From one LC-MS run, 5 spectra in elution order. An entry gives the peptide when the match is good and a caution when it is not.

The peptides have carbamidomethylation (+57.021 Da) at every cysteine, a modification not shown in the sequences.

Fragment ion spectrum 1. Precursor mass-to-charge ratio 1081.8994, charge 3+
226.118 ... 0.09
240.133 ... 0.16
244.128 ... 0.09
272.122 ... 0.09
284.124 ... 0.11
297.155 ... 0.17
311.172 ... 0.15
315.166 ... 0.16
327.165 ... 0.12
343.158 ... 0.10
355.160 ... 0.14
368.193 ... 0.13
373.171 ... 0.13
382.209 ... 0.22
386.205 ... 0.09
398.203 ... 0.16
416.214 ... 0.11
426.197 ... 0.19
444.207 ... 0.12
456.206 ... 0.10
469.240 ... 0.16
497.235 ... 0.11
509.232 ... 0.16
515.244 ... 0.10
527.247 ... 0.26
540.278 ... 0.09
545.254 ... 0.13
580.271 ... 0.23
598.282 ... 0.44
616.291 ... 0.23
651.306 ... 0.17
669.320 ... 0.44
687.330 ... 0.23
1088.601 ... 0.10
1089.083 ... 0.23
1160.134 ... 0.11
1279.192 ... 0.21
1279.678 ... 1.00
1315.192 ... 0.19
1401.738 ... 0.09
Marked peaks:
m/z 1279.192: y26 2+
m/z 272.122: b3
m/z 373.171: b4
m/z 444.207: b5
m/z 545.254: b6
m/z 616.291: b7
m/z 687.330: b8
m/z 355.160: b4-H2O
m/z 426.197: b5-H2O
m/z 527.247: b6-H2O
m/z 598.282: b7-H2O
m/z 669.320: b8-H2O
m/z 244.128: a3
m/z 416.214: a5
m/z 240.133: int AAP
m/z 311.172: int AAPA
m/z 315.166: int ATAA
m/z 327.165: int TQP
m/z 382.209: int PAAAA
Top candidate: AAETATAAPAAAAPAAPAPLEVSPLRGTTQPMSR (60%)

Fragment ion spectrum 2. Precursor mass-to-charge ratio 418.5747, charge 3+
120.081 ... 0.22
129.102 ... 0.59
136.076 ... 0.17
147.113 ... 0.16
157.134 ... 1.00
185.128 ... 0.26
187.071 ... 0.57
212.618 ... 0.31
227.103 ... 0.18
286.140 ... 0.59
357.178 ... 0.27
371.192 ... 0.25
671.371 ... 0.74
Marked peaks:
m/z 147.113: y1
m/z 671.371: y6
m/z 185.128: b2
m/z 371.192: b4
m/z 129.102: y1-H2O
m/z 157.134: a2
m/z 187.071: int GE
m/z 227.103: int PE
m/z 286.140: int GEV
Top candidate: AIGEVLPELQGK (90%)
Chemical formula: C56H96N14O18
Theoretical neutral mass: 1252.7027 Da
Bond coverage: 4 of 11
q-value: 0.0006

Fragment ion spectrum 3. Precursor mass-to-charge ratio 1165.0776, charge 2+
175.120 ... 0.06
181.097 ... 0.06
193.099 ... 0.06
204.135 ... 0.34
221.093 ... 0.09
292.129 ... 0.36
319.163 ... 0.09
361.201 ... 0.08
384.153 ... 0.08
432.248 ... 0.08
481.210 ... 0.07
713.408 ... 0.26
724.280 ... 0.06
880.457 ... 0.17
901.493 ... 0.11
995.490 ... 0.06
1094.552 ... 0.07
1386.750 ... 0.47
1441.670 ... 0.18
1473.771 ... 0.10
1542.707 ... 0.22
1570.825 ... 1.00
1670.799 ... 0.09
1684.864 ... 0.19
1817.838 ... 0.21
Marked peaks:
m/z 175.120: y1
m/z 361.201: y2
m/z 713.408: y6
m/z 901.493: y8
m/z 1386.750: y13
m/z 1473.771: y14
m/z 1570.825: y15
m/z 1684.864: y16
Top candidate: SSSPSAQNPSPSSTLSTPAALWR (90%)
Chemical formula: C99H157N29O36
Theoretical neutral mass: 2328.1346 Da
Bond coverage: 8 of 22
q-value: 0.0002

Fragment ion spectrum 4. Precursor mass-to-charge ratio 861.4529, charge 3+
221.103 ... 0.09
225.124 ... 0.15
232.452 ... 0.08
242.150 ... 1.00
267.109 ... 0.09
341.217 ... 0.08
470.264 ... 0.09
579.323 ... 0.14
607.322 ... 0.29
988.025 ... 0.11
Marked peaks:
m/z 242.150: b2
m/z 341.217: b3
m/z 470.264: b4
m/z 607.322: b5
m/z 225.124: b2-NH3
m/z 579.323: a5
m/z 267.109: int EH
Top candidate: LQVEHPVTEEVTGTDLVREQFR (60%)

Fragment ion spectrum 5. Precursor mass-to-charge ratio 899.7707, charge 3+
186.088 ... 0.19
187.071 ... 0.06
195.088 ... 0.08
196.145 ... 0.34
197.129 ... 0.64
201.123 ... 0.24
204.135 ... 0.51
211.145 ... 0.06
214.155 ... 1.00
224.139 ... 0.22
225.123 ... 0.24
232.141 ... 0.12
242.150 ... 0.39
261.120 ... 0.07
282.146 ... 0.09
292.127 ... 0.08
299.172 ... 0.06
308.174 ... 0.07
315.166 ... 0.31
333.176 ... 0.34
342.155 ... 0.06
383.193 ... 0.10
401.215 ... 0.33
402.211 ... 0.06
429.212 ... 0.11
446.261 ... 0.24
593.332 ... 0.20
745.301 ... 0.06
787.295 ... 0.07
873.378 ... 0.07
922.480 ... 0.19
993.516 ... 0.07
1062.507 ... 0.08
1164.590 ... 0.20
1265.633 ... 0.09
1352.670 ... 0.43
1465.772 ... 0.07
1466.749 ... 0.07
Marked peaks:
m/z 204.135: y2
m/z 333.176: y3
m/z 446.261: y4
m/z 593.332: y5
m/z 922.480: y8
m/z 993.516: y9
m/z 1164.590: y12
m/z 1265.633: y13
m/z 1352.670: y14
m/z 1465.772: y15
m/z 242.150: b2
m/z 299.172: b3
m/z 315.166: y3-H2O
m/z 224.139: b2-H2O
m/z 225.123: b2-NH3
m/z 282.146: b3-NH3
m/z 429.212: b4-NH3
m/z 873.378: b8-H2O
m/z 214.155: a2
m/z 186.088: int GGA
m/z 187.071: int EG
m/z 195.088: int GH
m/z 201.123: int IS
m/z 292.127: int GFS
m/z 308.174: int GHI
m/z 342.155: int FGH
Top candidate: QLGFSDDQFGHISTGGGASLEFLEGK (90%)
Chemical formula: C119H177N31O41
Theoretical neutral mass: 2696.2718 Da
Bond coverage: 12 of 25
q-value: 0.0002

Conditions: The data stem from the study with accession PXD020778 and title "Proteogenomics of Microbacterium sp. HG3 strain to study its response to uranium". Sample origin: Microbacterium sp. Recorded for this sample: strain: HG3. Peptides were generated by digestion with trypsin. MS/MS acquired on Q Exactive HF.